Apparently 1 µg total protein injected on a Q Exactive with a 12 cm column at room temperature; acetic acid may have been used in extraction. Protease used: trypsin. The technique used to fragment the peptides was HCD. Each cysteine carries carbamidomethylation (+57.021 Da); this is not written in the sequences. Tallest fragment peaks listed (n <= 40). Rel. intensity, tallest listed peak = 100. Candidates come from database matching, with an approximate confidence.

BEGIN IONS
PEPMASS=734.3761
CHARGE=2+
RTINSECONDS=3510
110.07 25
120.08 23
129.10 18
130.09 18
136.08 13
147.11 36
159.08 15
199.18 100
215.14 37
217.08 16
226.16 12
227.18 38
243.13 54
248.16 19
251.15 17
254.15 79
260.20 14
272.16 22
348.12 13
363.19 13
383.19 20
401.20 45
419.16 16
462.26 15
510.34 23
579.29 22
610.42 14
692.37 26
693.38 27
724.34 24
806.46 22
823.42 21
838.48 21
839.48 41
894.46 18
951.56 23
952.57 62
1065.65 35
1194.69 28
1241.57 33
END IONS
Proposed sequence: IITDMAVFDVDTK (99%)
PTMs: none; Formula: C65H106N14O22S; Mass error: +3.4 ppm; Bond coverage: 7 of 12; Measured neutral mass: 1466.738 Da; Order not shown by the fragments: T3-M5, V7-D9
Fragment ions:
m/z 199.18: a(2)
m/z 227.18: b(2)
m/z 147.11: y(1)
m/z 1241.57: y(11)
m/z 120.08: imm F
m/z 823.42: y(7)
m/z 248.16: y(2)
m/z 894.46: y(8)
m/z 130.09: y(1)-NH3
m/z 129.10: y(1)-H2O
m/z 419.16: internal TDMA
m/z 462.26: y(4)
m/z 363.19: y(3)
m/z 348.12: internal TDM
Probable second peptide in the scan: GTIEILNDVHLIK (2+), giving b(2) 159.08, y(2) 260.20, b(3) 272.16, b(4) 401.20, y(4) 510.34, y(7) 838.48, y(8) 951.56